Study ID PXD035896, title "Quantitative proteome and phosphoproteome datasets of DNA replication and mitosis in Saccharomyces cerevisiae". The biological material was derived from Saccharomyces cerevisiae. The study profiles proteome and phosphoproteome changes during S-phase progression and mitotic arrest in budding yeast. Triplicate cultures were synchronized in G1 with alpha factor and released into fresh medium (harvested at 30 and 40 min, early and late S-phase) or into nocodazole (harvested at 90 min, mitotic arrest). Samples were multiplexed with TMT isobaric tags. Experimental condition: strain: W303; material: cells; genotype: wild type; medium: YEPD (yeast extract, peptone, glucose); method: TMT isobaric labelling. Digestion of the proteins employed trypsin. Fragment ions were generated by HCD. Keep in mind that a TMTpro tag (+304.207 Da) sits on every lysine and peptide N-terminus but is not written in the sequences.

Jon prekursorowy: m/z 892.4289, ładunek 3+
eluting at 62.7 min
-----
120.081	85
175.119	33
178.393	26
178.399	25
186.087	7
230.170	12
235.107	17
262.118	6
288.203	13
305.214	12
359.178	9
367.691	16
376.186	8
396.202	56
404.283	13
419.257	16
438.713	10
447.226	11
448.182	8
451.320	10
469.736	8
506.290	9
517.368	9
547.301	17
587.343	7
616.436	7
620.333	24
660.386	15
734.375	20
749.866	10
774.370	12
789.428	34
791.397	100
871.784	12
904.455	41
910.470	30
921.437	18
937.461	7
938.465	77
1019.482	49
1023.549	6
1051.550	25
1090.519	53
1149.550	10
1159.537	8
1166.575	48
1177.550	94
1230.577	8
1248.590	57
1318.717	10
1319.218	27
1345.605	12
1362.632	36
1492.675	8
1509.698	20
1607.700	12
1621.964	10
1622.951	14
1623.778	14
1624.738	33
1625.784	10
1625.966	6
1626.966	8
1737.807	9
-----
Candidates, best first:
1. NSNNGFIDFNASADDELQMLR	high
Modifications: only the fixed ones
Theoretical neutral mass: 2674.2618 Da
Share of listed intensity explained: 75%
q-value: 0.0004
Source protein: ADP-ribosylation factor GTPase-activating protein GLO3 (GLO3, P38682)
Protein positions: 453-473
Taxon: Saccharomyces cerevisiae
Neutral mass: 2674.265 Da
Marked peaks:
y1 +R	175.119
y2 +L	288.203
y4 +QM	547.301
y5 +L	660.386
y6 +E	789.428
y7 +D	904.455
y8 +D	1019.482
y9 +A	1090.519
y10 +S	1177.550
y11 +A	1248.590
y12 +N	1362.632
y13 +F	1509.698
y14 +D	1624.738
y15 +I	1737.807
b1 +N	419.257
b2 +S	506.290
b3 +N	620.333
b4 +N	734.375
b5 +G	791.397
b6 +F	938.465
b7 +I	1051.550
b8 +D	1166.575
y10-H2O	1159.537
y11-H2O	1230.577
y12-NH3	1345.605
y13-NH3	1492.675
y14-NH3	1607.700
b5-NH3	774.370
b6-NH3	921.437
b8-NH3	1149.550
a6	910.470
a7	1023.549
int NA	186.087
int FN	262.118
int FID	376.186
int DFNA	448.182
imm F	120.081
cleaved tag	305.214